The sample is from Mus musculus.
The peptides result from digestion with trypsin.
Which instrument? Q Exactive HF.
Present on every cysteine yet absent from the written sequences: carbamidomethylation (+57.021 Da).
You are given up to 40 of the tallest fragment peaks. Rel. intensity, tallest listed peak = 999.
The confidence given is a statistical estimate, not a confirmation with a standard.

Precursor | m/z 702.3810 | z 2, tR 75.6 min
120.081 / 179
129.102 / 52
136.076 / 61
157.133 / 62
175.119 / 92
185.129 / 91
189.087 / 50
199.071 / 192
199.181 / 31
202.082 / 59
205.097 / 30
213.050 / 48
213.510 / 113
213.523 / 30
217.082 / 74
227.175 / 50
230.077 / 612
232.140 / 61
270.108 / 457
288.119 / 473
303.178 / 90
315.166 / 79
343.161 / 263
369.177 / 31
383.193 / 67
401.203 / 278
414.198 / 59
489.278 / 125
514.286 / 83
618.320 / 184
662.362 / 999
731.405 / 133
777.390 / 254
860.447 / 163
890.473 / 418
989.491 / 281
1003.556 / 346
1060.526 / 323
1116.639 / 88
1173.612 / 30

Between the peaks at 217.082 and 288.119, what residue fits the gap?
The separation is 71.037, consistent with alanine (A) at residue mass 71.037.

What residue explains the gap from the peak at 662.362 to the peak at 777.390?
A gap of 115.028 fits aspartate (D), residue mass 115.027.

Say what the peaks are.
175.12 y1 | 662.36 y5 | 777.39 y6 | 890.47 y7 | 1003.56 y8 | 1116.64 y9 | 217.08 b2 | 288.12 b3 | 401.20 b4 | 514.29 b5 | 199.07 b2-H2O | 270.11 b3-H2O | 383.19 b4-H2O | 189.09 a2 | 157.13 int AL-CO | 185.13 int AL | 199.18 int LL-CO | 227.18 int LL | 136.08 imm Y

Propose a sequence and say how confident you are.
DTALLLDPNIYR
Confidence: 0.99
Runners-up: n/a
Likely interfering peptide: DNLAEELESVAGR, charge 2, m/z 701.84; its peaks: 230.08 b2 | 232.14 y2 | 303.18 y3 | 343.16 b3 | 414.20 b4 | 489.28 y5 | 618.32 y6 | 731.41 y7 | 860.45 y8 | 989.49 y9 | 1060.53 y10 | 1173.61 y11